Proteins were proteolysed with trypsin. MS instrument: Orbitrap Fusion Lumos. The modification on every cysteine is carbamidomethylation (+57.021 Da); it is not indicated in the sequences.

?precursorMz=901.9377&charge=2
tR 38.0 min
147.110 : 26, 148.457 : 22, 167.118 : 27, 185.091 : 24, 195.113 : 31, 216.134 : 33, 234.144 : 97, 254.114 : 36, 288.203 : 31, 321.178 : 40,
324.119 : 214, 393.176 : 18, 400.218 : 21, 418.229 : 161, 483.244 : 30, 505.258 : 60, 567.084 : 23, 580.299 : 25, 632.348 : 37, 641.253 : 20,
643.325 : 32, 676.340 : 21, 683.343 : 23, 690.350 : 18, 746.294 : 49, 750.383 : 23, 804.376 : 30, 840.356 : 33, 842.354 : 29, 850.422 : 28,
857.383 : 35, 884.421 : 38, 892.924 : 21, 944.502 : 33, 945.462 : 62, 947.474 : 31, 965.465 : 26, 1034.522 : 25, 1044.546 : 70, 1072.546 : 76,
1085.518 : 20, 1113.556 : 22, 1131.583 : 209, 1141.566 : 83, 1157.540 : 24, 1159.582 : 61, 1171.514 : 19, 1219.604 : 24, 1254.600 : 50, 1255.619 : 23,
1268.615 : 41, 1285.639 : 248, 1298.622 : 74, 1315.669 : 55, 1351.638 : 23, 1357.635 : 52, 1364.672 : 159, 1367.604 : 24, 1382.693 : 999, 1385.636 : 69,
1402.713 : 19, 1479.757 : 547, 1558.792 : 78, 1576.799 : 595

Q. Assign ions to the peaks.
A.
  147.11 y1 +K
  234.14 y2 +S
  321.18 y3 +S
  418.23 y4 +P
  505.26 y5 +S
  690.35 y7 +GQ
  945.46 y10 +PSA
  1285.64 y13 +PSR
  643.33 y13 2+
  1382.69 y14 +P
  1479.76 y15 +P
  1576.80 y16 +P
  324.12 b3 +(pyro)-QDP
  1298.62 b13
  1385.64 b14 +S
  216.13 y2-H2O
  400.22 y4-H2O
  1268.62 y13-NH3
  1364.67 y14-H2O
  683.34 y14-NH3 2+
  1558.79 y16-H2O
  892.92 precursor-H2O 2+
  167.12 int PP-CO
  185.09 int PS
  195.11 int PP
  632.35 int PPPPSR

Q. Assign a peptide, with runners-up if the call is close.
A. {"(pyro)-QDPPPPSRPSAGQSPSSK": 0.99}

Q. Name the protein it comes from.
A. Peptidase M41 FtsH extracellular domain-containing protein (g.2611, A0A1B6FCD8, Cuerna arida), residues 91 to 108.